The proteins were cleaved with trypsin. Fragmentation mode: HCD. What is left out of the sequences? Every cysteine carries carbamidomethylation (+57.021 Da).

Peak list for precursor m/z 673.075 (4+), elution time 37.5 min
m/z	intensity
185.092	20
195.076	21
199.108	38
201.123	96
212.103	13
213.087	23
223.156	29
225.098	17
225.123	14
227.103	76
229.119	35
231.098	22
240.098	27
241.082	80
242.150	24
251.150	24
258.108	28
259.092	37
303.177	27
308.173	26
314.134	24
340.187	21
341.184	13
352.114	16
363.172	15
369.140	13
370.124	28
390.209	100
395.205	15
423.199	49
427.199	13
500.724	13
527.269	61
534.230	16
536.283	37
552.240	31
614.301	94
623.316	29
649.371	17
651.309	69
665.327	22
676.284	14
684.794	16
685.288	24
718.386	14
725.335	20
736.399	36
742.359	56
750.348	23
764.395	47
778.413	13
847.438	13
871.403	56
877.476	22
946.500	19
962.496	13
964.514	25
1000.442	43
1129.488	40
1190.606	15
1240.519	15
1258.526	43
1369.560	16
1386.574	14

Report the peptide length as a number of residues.
Residues: 23.

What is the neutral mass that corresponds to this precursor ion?
The calculation (m/z − 1.00728) × 4 returns 2688.271 Da.

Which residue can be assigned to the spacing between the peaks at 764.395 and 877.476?
The distance between the peaks is 113.081, which fits the residue mass of leucine or isoleucine (L/I), 113.084.

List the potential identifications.
VEDGLHIISPELQEEEEQSHSQR, near certain, 99%

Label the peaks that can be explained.
y2 (303.177) | y3 (390.209) | y4 (527.269) | y5 (614.301) | y6 (742.359) | y7 (871.403) | y8 (1000.442) | y8 2+ (500.724) | y9 (1129.488) | y10 (1258.526) | b2 (229.119) | b6 (651.309) | b7 (764.395) | b8 (877.476) | b9 (964.514) | b11 (1190.606) | y6-NH3 (725.335) | y6-NH3 2+ (363.172) | y7-H2O 2+ (427.199) | y10-H2O (1240.519) | y11-NH3 (1369.560) | y11-H2O 2+ (684.794) | y11-NH3 2+ (685.288) | b9-H2O (946.500) | a2 (201.123) | a6 (623.316) | a7 (736.399) | internal SP (185.092) | internal PE-CO (199.108) | internal LH-CO (223.156) | internal SH (225.098) | internal PE (227.103) | internal EE-CO (231.098) | internal QE-H2O (240.098) | internal EE-H2O (241.082) | internal LQ (242.150) | internal LH (251.150) | internal QE (258.108) | internal EE (259.092) | internal GLH (308.173) | internal SPE (314.134) | internal PEL (340.187) | internal DGLH (423.199)